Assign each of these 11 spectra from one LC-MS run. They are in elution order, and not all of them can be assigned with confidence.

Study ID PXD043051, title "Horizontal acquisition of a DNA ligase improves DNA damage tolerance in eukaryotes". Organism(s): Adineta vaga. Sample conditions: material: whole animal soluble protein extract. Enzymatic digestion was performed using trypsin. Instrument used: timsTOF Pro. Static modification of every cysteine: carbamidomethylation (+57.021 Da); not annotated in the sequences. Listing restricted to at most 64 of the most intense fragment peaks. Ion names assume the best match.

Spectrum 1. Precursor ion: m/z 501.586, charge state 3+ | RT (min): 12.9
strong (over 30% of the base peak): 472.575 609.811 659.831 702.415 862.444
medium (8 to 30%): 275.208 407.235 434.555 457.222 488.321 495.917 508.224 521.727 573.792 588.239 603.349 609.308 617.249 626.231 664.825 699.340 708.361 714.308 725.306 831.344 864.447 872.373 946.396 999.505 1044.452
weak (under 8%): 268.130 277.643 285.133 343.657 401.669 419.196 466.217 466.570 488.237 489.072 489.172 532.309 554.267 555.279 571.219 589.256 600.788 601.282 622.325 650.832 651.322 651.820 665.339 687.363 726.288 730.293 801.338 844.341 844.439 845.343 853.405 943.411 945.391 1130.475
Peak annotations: 268.130 = b3-H2O | 275.208 = y2 | 285.133 = int(FH) | 457.222 = int(TAFH) | 472.575 = y12³⁺ | 488.321 = y4 | 495.917 = precursor-NH3³⁺ | 508.224 = b9²⁺ | 573.792 = y9²⁺ | 603.349 = y5 | 609.308 = y10²⁺ | 609.811 = y10²⁺ iso1 | 650.832 = y11-H2O²⁺ | 651.322 = y11-NH3²⁺ | 651.820 = y11-NH3²⁺ iso1 | 659.831 = y11²⁺ | 702.415 = y6 | 708.361 = y12²⁺ | 714.308 = int(PTAFHC) | 801.338 = b7 | 844.439 = y7-H2O | 862.444 = y7 | 999.505 = y8
Candidates:
#1 SPTAFHCVDNVKK	firm, 99%
Monoisotopic mass: 1501.7347 Da

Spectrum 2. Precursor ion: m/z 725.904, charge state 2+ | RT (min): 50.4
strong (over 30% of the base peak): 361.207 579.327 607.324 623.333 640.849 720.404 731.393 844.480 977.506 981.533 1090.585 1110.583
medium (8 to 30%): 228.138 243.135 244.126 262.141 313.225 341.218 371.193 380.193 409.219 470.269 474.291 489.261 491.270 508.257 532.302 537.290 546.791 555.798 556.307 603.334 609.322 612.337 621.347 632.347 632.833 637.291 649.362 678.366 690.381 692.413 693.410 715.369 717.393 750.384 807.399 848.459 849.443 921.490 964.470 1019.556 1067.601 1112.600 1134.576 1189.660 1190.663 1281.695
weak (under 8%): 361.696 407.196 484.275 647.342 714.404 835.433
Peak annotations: 243.135 = int(EL) | 244.126 = y2-H2O | 262.141 = y2 | 313.225 = a4 | 341.218 = b4 | 361.207 = y3 | 371.193 = int(IQE) | 380.193 = int(EHI) | 470.269 = b5 | 474.291 = y4 | 484.275 = int(IQEL) | 489.261 = b9²⁺ | 491.270 = y8²⁺ | 537.290 = b10-NH3²⁺ | 546.791 = y9-H2O²⁺ | 555.798 = y9²⁺ | 579.327 = a6 | 603.334 = y5 | 607.324 = b6 | 690.381 = y12²⁺ | 692.413 = a7 | 717.393 = precursor-NH3²⁺ | 720.404 = b7 | 731.393 = y6 | 844.480 = y7 | 848.459 = b8 | 977.506 = b9 | 981.533 = y8 | 1090.585 = b10 | 1110.583 = y9 | 1189.660 = b11 | 1190.663 = b11 iso1
Candidates:
#1 AIGVEHIQELVDK	firm, 99%
Monoisotopic mass: 1449.7827 Da

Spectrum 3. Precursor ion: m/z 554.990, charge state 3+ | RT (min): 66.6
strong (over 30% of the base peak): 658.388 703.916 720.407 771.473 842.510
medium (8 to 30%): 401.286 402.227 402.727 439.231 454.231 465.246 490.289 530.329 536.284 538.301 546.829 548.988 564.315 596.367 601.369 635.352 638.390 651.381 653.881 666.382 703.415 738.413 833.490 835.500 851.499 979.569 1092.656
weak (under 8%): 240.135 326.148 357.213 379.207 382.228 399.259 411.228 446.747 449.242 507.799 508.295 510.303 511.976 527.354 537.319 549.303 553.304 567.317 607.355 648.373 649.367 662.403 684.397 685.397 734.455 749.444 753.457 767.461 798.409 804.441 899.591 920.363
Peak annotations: 490.289 = y8²⁺ | 511.976 = y13³⁺ | 530.329 = y4 | 546.829 = y9²⁺ | 548.988 = precursor-H2O³⁺ | 553.304 = b5-H2O | 567.317 = b10²⁺ | 601.369 = y5 | 666.382 = b6-H2O | 684.397 = b6 | 767.461 = y13²⁺ | 979.569 = y8 | 1092.656 = y9
Candidates:
#1 EQILSLLHQALIER	good, 90%
Monoisotopic mass: 1661.9465 Da
Protein match: U3 small nucleolar RNA-associated protein 20 N-terminal domain-containing protein (XAT740_LOCUS41802, A0A815VWS7)

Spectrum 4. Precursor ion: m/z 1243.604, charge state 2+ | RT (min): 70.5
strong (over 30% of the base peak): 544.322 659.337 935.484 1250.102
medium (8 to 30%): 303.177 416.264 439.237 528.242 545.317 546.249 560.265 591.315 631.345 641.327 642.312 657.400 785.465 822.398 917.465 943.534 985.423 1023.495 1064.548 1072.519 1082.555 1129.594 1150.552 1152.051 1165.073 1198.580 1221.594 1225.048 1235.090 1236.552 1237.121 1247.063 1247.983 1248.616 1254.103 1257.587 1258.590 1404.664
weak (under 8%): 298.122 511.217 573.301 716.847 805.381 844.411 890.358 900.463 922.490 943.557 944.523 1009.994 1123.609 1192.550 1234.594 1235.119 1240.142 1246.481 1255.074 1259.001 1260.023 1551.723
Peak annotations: 303.177 = y2 | 416.264 = y3 | 528.242 = b6-H2O | 544.322 = y4 | 546.249 = b6 | 631.345 = a7 | 641.327 = b7-H2O | 642.312 = b7-NH3 | 657.400 = y5 | 659.337 = b7 | 785.465 = y6 | 805.381 = b8-NH3 | 822.398 = b8 | 917.465 = b9-H2O | 935.484 = b9 | 943.534 = y8 | 1064.548 = b10-H2O | 1082.555 = b10 | 1129.594 = y10 | 1150.552 = y20²⁺ | 1234.594 = precursor-H2O²⁺ | 1235.090 = precursor-NH3²⁺ | 1404.664 = y12 | 1551.723 = y13
Candidates:
#1 VSGTSNIYLFDCGEGTQIQIQR	firm, 99%
Monoisotopic mass: 2485.1907 Da
Protein match: Uncharacterized protein (EDS130_LOCUS26627, A0A816E0E7)

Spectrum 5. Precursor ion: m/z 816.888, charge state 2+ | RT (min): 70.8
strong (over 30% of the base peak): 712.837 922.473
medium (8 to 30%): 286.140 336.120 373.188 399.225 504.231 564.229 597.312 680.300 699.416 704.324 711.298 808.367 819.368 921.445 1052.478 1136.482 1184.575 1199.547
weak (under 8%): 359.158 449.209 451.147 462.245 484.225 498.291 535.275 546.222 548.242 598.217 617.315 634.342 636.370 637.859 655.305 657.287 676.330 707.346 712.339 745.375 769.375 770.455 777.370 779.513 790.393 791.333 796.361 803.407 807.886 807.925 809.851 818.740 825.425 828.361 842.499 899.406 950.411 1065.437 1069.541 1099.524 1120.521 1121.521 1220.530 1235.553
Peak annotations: 336.120 = b3 | 449.209 = b4 | 535.275 = y9²⁺ | 546.222 = b5-H2O | 564.229 = b5 | 711.298 = b6 | 807.886 = precursor-H2O²⁺ | 808.367 = b7 | 825.425 = y7 | 922.473 = y8 | 1069.541 = y9 | 1184.575 = y10
Candidates:
#1 DGYIDFPEFVGAFR	good, 90%
Monoisotopic mass: 1631.7620 Da
Likely co-fragmented peptide: DGLLVGECDLNLCR (2+, m/z 817.39): 286.140 = b3 | 399.225 = b4 | 498.291 = b5 | 790.393 = y6 | 1136.482 = y9 | 1235.553 = y10

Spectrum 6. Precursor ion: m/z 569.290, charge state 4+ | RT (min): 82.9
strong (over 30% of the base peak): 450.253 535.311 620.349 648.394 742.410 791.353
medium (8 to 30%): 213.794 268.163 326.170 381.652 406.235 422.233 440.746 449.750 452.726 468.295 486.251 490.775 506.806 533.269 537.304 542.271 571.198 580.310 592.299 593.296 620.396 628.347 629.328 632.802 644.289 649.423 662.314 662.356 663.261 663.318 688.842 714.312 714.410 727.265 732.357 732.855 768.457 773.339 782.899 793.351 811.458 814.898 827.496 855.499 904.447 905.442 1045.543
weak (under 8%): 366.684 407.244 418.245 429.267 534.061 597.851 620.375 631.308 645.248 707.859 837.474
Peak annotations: 268.163 = b4²⁺ | 406.235 = b6²⁺ | 418.245 = y3 | 422.233 = b3 | 440.746 = b7-H2O²⁺ | 449.750 = b7²⁺ | 452.726 = y7²⁺ | 533.269 = y4 | 535.311 = b4 | 620.349 = b10²⁺ | 648.394 = b5 | 662.314 = y5 | 688.842 = y11²⁺ | 732.357 = y12²⁺ | 732.855 = y12²⁺ iso1 | 742.410 = b12²⁺ | 773.339 = y6-H2O | 791.353 = y6 | 811.458 = b6 | 904.447 = y7
Candidates:
#1 RQHLIYSLLDMIEEDRDK	good, 90%
Monoisotopic mass: 2273.1474 Da

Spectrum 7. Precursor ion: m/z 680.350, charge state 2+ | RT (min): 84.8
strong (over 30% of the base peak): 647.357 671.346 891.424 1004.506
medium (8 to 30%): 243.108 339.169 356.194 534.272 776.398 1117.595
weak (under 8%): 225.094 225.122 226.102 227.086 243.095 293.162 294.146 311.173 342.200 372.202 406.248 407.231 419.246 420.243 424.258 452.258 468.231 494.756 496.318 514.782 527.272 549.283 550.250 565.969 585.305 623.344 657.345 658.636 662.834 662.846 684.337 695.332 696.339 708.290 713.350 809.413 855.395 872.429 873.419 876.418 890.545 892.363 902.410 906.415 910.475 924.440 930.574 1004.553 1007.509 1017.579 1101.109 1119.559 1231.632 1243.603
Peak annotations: 243.108 = b2 | 339.169 = b3-NH3 | 342.200 = int(LLD) | 356.194 = b3 | 419.246 = y3 | 452.258 = b4-NH3 | 534.272 = y4 | 647.357 = y5 | 671.346 = precursor-H2O²⁺ | 695.332 = b6-H2O | 713.350 = b6 | 776.398 = y6 | 809.413 = b7-NH3 | 873.419 = y7-H2O | 891.424 = y7 | 924.440 = b8-NH3 | 1004.506 = y8 | 1117.595 = y9 | 1231.632 = y10
Candidates:
#1 QNLLDELDMLR	firm, 99%
Monoisotopic mass: 1358.6864 Da

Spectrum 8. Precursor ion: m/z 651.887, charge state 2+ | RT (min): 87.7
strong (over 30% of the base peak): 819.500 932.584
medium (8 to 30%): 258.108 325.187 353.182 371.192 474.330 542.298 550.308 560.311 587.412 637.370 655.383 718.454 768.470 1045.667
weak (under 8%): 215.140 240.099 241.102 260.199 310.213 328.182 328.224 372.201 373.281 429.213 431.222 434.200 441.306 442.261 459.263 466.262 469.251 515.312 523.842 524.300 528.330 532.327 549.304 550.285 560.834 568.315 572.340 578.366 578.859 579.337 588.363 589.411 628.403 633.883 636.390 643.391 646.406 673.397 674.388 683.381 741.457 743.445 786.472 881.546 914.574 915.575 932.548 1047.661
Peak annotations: 215.140 = int(LT) | 240.099 = b2-H2O | 258.108 = b2 | 260.199 = y2 | 310.213 = int(ILT-H2O) | 328.224 = int(ILT) | 353.182 = b3-H2O | 371.192 = b3 | 373.281 = y3 | 441.306 = int(LTLL) | 459.263 = int(ILTM) | 466.262 = b4-H2O | 474.330 = y4 | 578.366 = y10-H2O²⁺ | 578.859 = y10-NH3²⁺ | 587.412 = y5 | 718.454 = y6 | 819.500 = y7 | 914.574 = y8-H2O | 915.575 = y8-H2O iso1 | 932.584 = y8 | 1045.667 = y9
Candidates:
#1 EQILTMLTLLK	firm, 99%
Monoisotopic mass: 1301.7629 Da

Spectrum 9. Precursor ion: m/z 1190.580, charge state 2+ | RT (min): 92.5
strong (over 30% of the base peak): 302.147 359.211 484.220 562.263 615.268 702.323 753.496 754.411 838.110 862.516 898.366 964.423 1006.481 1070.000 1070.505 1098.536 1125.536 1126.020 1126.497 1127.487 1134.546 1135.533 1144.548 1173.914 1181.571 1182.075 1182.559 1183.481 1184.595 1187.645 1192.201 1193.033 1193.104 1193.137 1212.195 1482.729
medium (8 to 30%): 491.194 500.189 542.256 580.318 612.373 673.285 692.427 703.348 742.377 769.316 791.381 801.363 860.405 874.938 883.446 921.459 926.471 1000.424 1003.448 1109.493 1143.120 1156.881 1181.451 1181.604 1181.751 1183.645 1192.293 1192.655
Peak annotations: 769.316 = b6 | 862.516 = y8 | 874.938 = y15²⁺ | 898.366 = b7 | 964.423 = b17-H2O²⁺ | 1070.000 = y18²⁺ | 1070.505 = y18²⁺ iso1 | 1125.536 = y19-NH3²⁺ | 1126.497 = b9 | 1181.571 = precursor-H2O²⁺ | 1182.075 = precursor-NH3²⁺
Candidates:
#1 IQECTHELDMNFGLLGSLFR	good, 90%
Monoisotopic mass: 2379.1351 Da

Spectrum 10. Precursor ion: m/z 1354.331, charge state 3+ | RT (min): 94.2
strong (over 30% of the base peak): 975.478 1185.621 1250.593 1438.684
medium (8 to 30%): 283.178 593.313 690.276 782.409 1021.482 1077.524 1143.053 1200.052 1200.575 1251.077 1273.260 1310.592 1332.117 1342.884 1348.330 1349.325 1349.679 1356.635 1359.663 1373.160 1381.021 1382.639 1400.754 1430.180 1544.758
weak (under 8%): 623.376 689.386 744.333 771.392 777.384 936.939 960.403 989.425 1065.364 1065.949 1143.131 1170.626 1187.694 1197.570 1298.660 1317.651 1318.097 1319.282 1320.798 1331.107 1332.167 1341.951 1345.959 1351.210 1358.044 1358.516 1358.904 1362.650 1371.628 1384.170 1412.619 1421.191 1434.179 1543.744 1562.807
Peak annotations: 593.313 = y10²⁺ | 777.384 = y6 | 975.478 = y8 | 1077.524 = b19²⁺ | 1185.621 = y10 | 1298.660 = b11 | 1317.651 = y23²⁺ | 1348.330 = precursor-H2O³⁺ | 1373.160 = b24-H2O²⁺ | 1430.180 = b25-NH3²⁺ | 1438.684 = b25²⁺ | 1543.744 = b27²⁺ | 1562.807 = y13
Candidates:
#1 VLKPNWSASWEEIGAENELEDTYTLPIPTLEECVK	tentative, 60%
#2 none of these	tentative, 40%

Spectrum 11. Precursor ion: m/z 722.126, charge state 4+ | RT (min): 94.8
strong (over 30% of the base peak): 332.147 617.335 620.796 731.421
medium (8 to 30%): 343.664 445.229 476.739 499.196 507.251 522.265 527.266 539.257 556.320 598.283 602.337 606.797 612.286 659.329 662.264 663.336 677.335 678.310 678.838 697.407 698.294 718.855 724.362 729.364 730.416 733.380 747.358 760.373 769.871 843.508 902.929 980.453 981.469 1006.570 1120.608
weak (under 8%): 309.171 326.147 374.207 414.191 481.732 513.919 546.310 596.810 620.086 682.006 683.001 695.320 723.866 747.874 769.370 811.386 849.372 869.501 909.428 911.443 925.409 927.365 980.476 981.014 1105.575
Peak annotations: 309.171 = y5²⁺ | 374.207 = y3-NH3 | 414.191 = b11³⁺ | 481.732 = b9-H2O²⁺ | 522.265 = b5 | 539.257 = b10²⁺ | 617.335 = y5 | 620.796 = b11²⁺ | 659.329 = b6 | 677.335 = b12²⁺ | 718.855 = b13-H2O²⁺ | 730.416 = y6 | 769.370 = b14-H2O²⁺ | 843.508 = y7 | 980.453 = b9 | 1006.570 = y8 | 1105.575 = y19-NH3²⁺ | 1120.608 = y9
Candidates:
#1 IDGHVHSSFPYITTPLNYIIPEMLK	good, 90%
Monoisotopic mass: 2884.4833 Da